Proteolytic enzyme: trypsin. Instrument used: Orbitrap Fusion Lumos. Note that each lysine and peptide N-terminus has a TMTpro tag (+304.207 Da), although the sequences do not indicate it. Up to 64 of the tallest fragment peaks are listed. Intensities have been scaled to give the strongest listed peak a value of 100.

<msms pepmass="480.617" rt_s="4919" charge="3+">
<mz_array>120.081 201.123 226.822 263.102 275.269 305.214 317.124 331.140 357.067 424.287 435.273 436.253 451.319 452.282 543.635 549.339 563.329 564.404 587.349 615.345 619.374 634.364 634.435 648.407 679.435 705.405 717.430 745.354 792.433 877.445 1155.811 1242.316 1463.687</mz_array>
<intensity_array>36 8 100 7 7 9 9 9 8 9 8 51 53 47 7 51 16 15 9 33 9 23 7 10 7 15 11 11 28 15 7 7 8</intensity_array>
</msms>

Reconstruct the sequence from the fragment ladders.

The precursor ion (m/z 480.617, charge 3+) has a neutral mass of 1438.829 Da.

From a start of water plus a proton (19.018), the y ions read from the C-terminal end:
y? 435.273: +416.255 = unidentified residues
y? 563.329: +128.056 = Q
y? 634.364: +71.035 = A
y? 705.405: +71.041 = A
y? 792.433: +87.028 = S
Remaining mass between the last y ion and MH+: 647.40 = unidentified residues

b ladder, starting at 1.007 for a proton, read from the N-terminus:
b1 436.253: +435.246 = M with the terminal +304.21
b2 549.339: +113.086 = L/I
b3 648.407: +99.068 = V

Combined: MLVSAAQ[416.255]. These steps give only the mass of each gap. L = Leu or Ile.

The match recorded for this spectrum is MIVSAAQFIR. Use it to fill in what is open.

Gap 416.255 -> FIR (416.254)
Whole peptide: calculated 1438.829 Da, measured 1438.829.

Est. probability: 99%
Peak annotations: 120.081 -> F immonium; 305.214 -> cleaved tag; 435.273 -> y3; 436.253 -> b1; 549.339 -> b2; 563.329 -> y4; 634.364 -> y5; 648.407 -> b3; 705.405 -> y6; 717.430 -> b4-H2O; 792.433 -> y7